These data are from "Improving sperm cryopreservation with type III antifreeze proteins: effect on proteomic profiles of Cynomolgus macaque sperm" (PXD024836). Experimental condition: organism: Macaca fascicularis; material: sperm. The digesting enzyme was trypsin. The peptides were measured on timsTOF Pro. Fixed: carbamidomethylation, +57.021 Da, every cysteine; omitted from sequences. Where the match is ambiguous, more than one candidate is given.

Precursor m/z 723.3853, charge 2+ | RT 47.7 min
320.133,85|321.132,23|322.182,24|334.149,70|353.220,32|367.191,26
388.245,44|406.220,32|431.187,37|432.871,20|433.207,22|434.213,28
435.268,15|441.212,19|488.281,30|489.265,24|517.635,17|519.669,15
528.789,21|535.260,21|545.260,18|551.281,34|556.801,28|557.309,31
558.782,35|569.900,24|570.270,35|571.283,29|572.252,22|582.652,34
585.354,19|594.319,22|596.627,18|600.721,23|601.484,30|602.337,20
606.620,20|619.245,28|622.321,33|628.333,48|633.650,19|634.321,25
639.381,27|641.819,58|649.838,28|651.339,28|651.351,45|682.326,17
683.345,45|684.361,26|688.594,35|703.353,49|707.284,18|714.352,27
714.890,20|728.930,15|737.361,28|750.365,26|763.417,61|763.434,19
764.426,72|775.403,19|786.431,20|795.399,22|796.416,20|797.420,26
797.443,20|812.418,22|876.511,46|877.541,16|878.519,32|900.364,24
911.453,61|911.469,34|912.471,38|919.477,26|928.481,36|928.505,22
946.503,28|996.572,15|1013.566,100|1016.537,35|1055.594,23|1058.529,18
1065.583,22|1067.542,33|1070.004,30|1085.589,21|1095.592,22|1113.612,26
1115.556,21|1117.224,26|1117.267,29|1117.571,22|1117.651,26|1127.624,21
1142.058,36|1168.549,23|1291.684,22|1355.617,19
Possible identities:
- Q[Ammonia-loss]HAIHIIDFGLAK: less likely
Marked peaks: 388.245 = y4, 763.434 = y7, 876.511 = y8, 1013.566 = y9, 320.133 = b3, 570.270 = b5, 683.345 = b6, 911.469 = b8, 1058.529 = b9, 1115.556 = b10, 641.819 = b12-NH3++, 714.890 = precursor-NH3++, 912.471 = b8 13C